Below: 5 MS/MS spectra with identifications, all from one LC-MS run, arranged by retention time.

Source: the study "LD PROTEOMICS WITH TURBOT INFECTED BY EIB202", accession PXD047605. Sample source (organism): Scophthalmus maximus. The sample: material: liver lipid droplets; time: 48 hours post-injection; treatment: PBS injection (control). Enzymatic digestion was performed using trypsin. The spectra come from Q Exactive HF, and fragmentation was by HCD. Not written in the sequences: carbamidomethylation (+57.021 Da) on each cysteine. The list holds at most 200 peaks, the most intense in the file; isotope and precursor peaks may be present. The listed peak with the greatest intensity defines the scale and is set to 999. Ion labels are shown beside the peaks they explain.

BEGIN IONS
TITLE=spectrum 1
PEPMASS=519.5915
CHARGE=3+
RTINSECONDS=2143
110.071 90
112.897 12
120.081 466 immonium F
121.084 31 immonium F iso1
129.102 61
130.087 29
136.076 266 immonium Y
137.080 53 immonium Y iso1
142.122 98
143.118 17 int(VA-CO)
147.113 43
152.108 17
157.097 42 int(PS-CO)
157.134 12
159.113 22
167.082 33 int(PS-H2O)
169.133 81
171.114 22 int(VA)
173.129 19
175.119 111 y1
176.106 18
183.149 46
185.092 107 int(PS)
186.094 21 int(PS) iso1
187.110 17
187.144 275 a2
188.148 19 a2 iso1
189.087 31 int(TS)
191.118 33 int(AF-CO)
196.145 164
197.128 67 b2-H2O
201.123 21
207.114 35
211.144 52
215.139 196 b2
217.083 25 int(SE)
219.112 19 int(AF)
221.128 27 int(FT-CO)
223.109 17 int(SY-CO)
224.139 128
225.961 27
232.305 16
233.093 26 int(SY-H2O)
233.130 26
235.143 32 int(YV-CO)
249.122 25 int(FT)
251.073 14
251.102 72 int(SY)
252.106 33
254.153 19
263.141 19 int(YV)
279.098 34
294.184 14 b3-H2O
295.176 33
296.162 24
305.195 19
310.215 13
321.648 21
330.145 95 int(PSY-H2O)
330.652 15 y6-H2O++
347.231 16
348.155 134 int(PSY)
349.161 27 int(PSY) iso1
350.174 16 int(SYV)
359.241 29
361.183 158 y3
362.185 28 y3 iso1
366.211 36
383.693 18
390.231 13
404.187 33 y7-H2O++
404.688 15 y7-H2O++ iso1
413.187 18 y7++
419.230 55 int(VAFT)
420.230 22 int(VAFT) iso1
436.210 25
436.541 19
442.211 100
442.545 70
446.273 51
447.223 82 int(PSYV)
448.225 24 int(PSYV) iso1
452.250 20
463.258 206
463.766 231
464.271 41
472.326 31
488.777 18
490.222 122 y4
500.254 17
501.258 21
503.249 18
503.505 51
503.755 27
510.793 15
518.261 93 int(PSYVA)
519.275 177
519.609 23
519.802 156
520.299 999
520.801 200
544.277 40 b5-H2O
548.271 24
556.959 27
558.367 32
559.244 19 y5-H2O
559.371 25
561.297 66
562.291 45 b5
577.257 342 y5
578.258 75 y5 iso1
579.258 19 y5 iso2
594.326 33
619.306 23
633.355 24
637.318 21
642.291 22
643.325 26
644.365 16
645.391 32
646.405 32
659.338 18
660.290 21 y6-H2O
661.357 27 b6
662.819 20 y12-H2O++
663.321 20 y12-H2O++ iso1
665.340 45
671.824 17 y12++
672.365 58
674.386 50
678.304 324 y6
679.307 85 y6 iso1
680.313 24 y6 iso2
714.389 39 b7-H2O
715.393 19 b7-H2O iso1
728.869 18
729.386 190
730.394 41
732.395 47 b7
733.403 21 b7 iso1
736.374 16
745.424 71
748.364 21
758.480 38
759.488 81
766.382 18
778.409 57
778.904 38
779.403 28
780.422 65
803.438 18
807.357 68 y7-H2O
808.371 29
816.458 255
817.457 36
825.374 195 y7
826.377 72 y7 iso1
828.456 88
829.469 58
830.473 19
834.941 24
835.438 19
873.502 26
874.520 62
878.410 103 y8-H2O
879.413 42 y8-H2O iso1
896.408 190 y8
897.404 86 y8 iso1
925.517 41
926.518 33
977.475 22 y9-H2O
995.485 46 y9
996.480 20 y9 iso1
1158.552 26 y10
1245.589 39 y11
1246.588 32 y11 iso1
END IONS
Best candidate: ITPSYVAFTSEGER
Confidence in the match: 99%
Close rivals: none
Precursor error: +0.5 ppm | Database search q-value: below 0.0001 | Residues whose order the peaks leave open: I1-T2, G12-E13

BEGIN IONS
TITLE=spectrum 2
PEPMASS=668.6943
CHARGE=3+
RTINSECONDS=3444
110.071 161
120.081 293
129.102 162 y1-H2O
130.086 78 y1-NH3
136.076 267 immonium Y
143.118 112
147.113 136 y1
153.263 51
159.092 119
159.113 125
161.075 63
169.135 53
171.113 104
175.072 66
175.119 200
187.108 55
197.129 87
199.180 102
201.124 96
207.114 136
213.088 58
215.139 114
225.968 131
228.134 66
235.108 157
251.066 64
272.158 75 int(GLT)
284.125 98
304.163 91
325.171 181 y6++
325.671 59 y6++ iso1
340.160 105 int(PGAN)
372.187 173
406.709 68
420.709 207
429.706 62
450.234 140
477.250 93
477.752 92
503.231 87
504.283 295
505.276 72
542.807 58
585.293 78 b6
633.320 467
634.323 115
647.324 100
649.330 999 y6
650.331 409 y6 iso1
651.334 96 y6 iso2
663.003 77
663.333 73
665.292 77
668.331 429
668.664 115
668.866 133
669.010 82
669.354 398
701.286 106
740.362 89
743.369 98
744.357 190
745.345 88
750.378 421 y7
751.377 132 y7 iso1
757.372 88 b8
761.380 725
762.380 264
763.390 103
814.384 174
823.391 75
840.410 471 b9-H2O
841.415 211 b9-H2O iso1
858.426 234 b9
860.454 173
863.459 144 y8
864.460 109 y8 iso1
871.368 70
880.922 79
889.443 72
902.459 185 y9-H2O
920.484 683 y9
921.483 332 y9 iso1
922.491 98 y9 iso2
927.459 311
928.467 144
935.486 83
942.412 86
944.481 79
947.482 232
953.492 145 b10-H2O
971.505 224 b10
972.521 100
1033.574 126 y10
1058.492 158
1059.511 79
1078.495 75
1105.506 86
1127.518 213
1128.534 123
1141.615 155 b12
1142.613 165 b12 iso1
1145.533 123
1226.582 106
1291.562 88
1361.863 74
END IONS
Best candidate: LPDSATTATLIGLTPGANYK
Confidence in the match: 90%
Close rivals: none
Precursor error: +1.8 ppm | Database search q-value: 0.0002 | Residues whose order the peaks leave open: L1-T6, T7-A8, P15-Y19

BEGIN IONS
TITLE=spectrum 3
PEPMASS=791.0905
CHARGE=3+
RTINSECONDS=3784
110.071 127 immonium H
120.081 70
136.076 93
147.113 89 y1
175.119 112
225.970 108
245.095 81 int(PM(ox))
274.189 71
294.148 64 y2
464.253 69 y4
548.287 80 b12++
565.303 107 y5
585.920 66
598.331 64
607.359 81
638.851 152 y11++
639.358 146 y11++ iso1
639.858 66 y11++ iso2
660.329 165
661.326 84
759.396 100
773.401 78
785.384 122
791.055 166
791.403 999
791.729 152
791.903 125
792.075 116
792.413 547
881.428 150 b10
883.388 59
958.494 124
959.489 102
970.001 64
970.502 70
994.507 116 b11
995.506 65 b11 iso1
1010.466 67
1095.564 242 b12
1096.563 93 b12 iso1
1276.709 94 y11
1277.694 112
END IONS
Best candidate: HVGMIAGGTGITPM(ox)LQLITAVM(ox)K
Confidence in the match: 90%
Close rivals: none
Precursor error: +1.0 ppm | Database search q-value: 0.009 | Residues whose order the peaks leave open: H1-G10, P13-I18, A20-V21

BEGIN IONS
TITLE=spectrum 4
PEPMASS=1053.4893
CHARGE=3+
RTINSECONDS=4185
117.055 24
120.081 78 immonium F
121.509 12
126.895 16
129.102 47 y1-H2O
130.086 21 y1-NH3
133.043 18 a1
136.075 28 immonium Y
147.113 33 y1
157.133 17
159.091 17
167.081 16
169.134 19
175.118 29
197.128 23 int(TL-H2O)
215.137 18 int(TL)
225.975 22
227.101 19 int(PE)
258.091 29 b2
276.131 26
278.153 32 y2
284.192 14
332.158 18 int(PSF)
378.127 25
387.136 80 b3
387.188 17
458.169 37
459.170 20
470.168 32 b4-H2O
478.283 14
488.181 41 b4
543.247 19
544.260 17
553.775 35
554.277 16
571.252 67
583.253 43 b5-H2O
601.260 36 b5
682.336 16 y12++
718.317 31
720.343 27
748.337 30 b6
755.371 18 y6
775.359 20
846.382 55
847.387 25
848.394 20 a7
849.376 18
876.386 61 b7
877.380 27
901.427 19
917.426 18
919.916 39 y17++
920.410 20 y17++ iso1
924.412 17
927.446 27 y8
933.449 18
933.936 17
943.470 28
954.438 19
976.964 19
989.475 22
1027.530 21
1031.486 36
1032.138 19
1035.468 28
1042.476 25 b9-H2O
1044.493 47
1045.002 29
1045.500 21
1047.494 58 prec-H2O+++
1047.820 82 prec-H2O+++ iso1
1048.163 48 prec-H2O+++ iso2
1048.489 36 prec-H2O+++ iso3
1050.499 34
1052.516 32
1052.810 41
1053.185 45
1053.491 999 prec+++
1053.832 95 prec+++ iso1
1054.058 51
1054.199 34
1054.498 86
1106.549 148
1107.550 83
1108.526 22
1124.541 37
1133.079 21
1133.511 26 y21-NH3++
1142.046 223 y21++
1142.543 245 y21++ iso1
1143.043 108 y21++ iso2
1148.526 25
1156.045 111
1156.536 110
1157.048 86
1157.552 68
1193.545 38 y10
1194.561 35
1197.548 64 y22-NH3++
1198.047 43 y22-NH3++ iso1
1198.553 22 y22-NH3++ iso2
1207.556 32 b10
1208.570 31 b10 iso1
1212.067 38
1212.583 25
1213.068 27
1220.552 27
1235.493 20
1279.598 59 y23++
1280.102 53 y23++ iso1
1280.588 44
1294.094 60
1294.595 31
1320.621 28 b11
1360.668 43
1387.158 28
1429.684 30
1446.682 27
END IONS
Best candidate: CPETLFQPSFIGMESAGIHETAYNSIMK
Confidence in the match: 99%
Close rivals: none
Precursor error: -3.1 ppm | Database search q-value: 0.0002 | Residues whose order the peaks leave open: C1-P2, P8-F10, G12-A16, G17-I18, H19-E20, T21-A22, Y23-I26

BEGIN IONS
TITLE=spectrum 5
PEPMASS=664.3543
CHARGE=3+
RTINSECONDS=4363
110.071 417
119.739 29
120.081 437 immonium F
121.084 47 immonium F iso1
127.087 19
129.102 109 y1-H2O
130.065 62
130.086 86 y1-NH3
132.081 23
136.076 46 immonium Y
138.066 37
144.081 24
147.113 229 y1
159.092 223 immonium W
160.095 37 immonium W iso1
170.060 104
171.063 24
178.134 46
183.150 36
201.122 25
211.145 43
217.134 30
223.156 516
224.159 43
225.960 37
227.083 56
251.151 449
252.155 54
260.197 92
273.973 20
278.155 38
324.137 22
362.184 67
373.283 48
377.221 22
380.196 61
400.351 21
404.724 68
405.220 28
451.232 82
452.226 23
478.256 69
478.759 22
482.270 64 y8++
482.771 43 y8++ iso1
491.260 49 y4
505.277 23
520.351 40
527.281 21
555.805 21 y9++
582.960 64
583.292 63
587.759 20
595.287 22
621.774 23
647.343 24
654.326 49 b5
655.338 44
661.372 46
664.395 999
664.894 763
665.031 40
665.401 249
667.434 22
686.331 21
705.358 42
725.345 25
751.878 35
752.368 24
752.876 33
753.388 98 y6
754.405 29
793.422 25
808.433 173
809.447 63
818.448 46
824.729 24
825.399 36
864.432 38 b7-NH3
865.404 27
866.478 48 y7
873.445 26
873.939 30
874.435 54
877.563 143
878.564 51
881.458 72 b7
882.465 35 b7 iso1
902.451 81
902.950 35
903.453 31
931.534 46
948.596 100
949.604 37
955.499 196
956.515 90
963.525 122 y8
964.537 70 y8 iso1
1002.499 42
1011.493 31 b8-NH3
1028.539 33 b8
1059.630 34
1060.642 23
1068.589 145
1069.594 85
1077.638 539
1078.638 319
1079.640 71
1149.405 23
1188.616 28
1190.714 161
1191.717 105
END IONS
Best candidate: KYSQFINFPIYVWASK
Confidence in the match: 90%
Close rivals: none
Precursor error: +2.9 ppm | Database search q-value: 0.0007 | Residues whose order the peaks leave open: K1-F5, I6-N7, Y11-V12, W13-S15